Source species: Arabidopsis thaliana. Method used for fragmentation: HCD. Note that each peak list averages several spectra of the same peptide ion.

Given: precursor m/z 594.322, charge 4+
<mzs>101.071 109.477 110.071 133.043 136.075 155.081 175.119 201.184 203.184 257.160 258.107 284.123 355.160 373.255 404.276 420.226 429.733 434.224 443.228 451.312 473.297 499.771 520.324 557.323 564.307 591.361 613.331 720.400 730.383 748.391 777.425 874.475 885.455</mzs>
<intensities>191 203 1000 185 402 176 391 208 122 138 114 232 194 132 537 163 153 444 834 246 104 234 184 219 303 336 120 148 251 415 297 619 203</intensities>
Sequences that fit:
  [iTRAQ8plex]-VC[Carbamidomethyl]PSHILNFQPGEAFVVR (99%)
Chemical formula: C101[13C]7H168N29[15N]O28S | Monoisotopic mass: 2373.2570 Da | Explained intensity: 81% | Organism: Arabidopsis thaliana
Labelled peaks: 101.071 imm Q, 110.071 imm H, 133.043 imm C(cam), 155.081 int. PG, 175.119 y(1), 257.160 y(2)-NH3, 258.107 int. GEA, 284.123 int. PGE, 355.160 int. PGEA, 373.255 y(3), 404.276 b(1), 434.224 b(5)-H2O^2+, 443.228 b(5)^2+, 499.771 b(6)^2+, 520.324 y(4), 564.307 b(2), 591.361 y(5), 613.331 b(8)^2+, 720.400 y(6), 730.383 b(4)-H2O, 748.391 b(4), 777.425 y(7), 874.475 y(8), 885.455 b(5)